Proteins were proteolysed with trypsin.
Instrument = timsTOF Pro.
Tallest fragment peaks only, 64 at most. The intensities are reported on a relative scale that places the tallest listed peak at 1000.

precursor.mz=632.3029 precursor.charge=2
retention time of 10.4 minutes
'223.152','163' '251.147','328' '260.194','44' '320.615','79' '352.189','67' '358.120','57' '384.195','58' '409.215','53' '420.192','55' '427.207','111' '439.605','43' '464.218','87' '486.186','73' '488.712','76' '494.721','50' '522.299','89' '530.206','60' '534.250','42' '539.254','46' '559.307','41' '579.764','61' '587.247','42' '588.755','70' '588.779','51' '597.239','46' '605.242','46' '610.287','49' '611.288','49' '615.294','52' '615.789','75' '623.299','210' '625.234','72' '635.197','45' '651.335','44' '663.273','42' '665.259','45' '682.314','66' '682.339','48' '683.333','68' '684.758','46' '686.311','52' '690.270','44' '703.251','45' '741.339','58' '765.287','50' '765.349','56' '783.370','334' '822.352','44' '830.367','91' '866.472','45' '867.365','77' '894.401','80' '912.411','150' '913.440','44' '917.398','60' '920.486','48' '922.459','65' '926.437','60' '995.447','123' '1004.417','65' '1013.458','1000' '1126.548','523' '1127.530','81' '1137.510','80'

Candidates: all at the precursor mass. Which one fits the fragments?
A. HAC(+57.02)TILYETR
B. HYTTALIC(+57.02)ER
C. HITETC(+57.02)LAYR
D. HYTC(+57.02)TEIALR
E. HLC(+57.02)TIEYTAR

Answer: C
The b and y ion matches total 1 for A, 1 for B, 9 for C, 2 for D and 3 for E.

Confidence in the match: near certain
Labelled peaks: {"y8": 1013.458, "y9": 1126.548, "y6": 783.370, "b2": 251.147, "prec-H2O^2+": 623.299, "a2": 223.152, "y7": 912.411, "y8-H2O": 995.447, "y4": 522.299, "y7-H2O": 894.401, "b3": 352.189, "b8": 926.437, "y3": 409.215, "y5": 682.339}